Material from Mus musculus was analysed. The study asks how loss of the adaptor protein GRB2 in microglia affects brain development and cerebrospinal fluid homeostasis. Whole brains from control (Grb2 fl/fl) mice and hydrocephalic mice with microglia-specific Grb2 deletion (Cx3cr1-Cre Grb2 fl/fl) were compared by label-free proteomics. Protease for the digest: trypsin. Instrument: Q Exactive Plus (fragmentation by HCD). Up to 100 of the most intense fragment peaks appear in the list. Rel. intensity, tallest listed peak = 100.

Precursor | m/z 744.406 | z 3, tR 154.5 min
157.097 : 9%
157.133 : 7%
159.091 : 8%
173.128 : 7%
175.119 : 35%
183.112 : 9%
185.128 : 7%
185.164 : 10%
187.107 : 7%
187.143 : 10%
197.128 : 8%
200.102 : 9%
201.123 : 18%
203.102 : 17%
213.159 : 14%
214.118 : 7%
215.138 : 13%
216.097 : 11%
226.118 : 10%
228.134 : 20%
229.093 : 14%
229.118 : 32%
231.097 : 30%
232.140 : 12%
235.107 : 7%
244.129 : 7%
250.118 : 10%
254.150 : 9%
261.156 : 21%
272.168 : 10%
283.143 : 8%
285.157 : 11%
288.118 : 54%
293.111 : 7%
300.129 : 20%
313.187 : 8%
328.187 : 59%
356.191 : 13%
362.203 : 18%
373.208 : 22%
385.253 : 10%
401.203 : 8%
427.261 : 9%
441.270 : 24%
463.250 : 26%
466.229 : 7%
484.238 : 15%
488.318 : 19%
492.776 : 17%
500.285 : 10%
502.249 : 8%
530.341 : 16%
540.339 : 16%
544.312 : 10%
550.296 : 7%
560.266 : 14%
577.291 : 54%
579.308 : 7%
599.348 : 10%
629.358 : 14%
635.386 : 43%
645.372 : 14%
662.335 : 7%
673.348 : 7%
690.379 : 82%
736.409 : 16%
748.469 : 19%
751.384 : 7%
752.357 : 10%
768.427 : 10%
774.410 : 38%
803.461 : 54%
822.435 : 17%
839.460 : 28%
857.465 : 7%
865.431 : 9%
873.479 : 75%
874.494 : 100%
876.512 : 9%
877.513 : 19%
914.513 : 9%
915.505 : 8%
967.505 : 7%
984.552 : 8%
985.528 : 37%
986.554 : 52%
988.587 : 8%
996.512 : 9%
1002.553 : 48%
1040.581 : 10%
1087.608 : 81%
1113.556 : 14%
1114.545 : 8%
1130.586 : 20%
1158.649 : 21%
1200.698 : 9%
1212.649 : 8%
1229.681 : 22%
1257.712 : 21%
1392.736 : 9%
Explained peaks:
  261.156 y2
  362.203 y3
  463.250 y4
  577.291 y5
  690.379 y6
  803.461 y7
  874.494 y8
  1002.553 y9
  1158.649 y11
  1229.681 y12
  1392.736 y13
  229.118 b2
  328.187 b3
  441.270 b4
  540.339 b5
  768.427 b7
  839.460 b8
  1130.586 b11
  244.129 y2-NH3
  560.266 y5-NH3
  673.348 y6-NH3
  857.465 y8-NH3
  984.552 y9-H2O
  985.528 y9-NH3
  492.776 y9-H2O^2+
  822.435 b8-NH3
  1113.556 b11-NH3
  201.123 a2
  157.097 internal GV
  157.133 internal AI-CO
  185.128 internal AI
  185.164 internal VL-CO
  200.102 internal QA
  203.102 internal TT
  213.159 internal VL
  214.118 internal VN
  216.097 internal NT
  228.134 internal VQ
  229.093 internal NN
  235.107 internal AY
  285.157 internal GVQ
  300.129 internal NNA
  313.187 internal QAI
  356.191 internal AGVQ
Call: LDVLVNNAYAGVQAILNTTNK (confidence 0.99)
Modifications: none
Chemical formula: C98H163N27O32
Intensity explained: 52%
Bonds covered: 17 of 20
From protein: Dehydrogenase/reductase SDR family member 1 (Dhrs1, Q99L04)
Position in protein: 86-106
Protein's organism: Mus musculus
Observed mass: 2230.196 Da
Residues whose order the peaks leave open: L1-D2, N20-K21